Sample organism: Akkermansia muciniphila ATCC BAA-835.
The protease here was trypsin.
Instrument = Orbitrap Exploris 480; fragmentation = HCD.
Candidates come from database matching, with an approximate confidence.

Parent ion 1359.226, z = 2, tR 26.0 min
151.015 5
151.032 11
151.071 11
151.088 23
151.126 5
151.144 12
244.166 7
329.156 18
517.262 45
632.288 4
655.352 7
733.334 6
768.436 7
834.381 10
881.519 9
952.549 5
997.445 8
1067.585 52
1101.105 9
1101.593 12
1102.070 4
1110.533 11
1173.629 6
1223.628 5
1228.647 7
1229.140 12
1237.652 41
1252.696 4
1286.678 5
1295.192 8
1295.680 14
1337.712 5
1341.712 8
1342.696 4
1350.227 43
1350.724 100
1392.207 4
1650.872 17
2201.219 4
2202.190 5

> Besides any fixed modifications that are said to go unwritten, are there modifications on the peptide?
No, none.

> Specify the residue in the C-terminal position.
Lysine, i.e. K.

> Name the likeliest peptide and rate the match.
RGDNLVIIADGKNKILYTTDGSEPK [confident]

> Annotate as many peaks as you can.
ion	m/z
y2	244.166
b3	329.156
y5	517.262
y6	632.288
b6	655.352
y7	733.334
b7	768.436
y8	834.381
b8	881.519
b9	952.549
y9	997.445
b10	1067.585
b20(2+)	1101.105
y10	1110.533
y11	1223.628
b23-H2O(2+)	1228.647
b23-NH3(2+)	1229.140
b23(2+)	1237.652
b12	1252.696
prec-H2O(2+)	1350.227
prec-NH3(2+)	1350.724
y15	1650.872
b20	2201.219

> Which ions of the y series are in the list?
y2, y5, y6, y7, y8, y9, y10, y11 and y15.